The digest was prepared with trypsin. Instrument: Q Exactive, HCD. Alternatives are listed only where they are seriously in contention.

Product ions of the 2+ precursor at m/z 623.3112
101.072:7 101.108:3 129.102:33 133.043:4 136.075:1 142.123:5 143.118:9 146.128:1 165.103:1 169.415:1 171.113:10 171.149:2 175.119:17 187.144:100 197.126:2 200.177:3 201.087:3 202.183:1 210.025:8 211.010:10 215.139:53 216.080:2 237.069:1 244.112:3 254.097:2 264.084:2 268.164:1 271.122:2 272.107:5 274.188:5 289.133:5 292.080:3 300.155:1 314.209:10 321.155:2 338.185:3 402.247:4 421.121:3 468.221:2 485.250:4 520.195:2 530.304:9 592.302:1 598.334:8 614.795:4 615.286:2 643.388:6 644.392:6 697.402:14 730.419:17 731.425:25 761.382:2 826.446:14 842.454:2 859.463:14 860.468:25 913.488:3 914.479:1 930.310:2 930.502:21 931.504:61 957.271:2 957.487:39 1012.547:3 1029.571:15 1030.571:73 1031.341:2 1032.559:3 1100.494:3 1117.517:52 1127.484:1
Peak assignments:
175.119: y1
338.185: y2
485.250: y3
598.334: y4
697.402: y5
826.446: y6
957.487: y7
1117.517: y8
289.133: b2
321.155: y2-NH3
468.221: y3-NH3
1100.494: y8-NH3
271.122: b2-H2O
272.107: b2-NH3
101.108: a1
614.795: precursor-NH3^2
421.121: int(C(+57.02)ME)
133.043: Imm-C(cam)
136.075: Imm-Y
Rank 1: KC(+57.02)MEVLFYR
How sure: secure, 99%
Could also be: none in contention
Elemental formula: C56H88N14O14S2; Intensity explained: 24%; Precursor neutral mass: 1244.608 Da